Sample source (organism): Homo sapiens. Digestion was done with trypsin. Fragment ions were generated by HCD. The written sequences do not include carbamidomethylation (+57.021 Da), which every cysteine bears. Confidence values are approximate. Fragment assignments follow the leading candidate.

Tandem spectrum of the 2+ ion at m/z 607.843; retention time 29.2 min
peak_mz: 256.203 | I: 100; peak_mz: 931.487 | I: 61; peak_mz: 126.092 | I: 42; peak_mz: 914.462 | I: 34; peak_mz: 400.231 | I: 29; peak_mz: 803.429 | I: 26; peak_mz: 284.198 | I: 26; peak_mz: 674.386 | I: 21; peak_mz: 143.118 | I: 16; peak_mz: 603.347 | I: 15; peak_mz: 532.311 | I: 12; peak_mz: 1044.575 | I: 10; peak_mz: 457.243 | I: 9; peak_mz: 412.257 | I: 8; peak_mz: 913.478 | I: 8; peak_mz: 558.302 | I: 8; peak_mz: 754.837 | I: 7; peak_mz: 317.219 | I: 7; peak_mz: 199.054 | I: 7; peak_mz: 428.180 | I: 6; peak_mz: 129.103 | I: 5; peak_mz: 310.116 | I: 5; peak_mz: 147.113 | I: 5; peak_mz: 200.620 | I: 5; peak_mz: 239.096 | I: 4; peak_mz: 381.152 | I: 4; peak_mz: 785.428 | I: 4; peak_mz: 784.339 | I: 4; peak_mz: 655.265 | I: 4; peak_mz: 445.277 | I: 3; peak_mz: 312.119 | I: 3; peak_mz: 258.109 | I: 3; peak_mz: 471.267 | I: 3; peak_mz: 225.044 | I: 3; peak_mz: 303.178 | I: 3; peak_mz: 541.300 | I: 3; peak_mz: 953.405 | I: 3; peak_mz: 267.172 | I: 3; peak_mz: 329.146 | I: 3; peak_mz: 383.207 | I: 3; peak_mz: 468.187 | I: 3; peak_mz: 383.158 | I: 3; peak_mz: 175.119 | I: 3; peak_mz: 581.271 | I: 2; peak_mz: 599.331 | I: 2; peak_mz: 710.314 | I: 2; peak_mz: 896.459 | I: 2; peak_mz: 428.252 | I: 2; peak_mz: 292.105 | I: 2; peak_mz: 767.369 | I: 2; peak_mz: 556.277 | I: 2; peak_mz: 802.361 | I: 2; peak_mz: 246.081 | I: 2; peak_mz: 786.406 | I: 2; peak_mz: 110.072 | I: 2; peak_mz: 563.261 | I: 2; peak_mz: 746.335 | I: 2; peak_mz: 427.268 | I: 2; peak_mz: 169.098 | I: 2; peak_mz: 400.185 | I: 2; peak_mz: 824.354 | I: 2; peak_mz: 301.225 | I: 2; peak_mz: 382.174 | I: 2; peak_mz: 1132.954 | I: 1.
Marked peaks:
mz,ion
256.203,a2
931.487,y9
914.462,y9-NH3
803.429,y8
284.198,b2
674.386,y7
143.118,a1
603.347,y6
532.311,y5
1044.575,y10
457.243,y9-H2O 2+
412.257,b3
913.478,y9-H2O
317.219,y3
129.103,y1-H2O
147.113,y1
445.277,y4
258.109,int QE
541.300,b4
267.172,b2-NH3
329.146,int QEA
599.331,prec-NH3 2+
428.252,y4-NH3
786.406,y8-NH3
427.268,y4-H2O
400.185,int QEAA
Sequence: (+42.01)-KIQEAASQGLK, 55%; else K(+42.01)IQEAASQGLK, 40%
Organism: Homo sapiens
Measured neutral mass: 1213.671 Da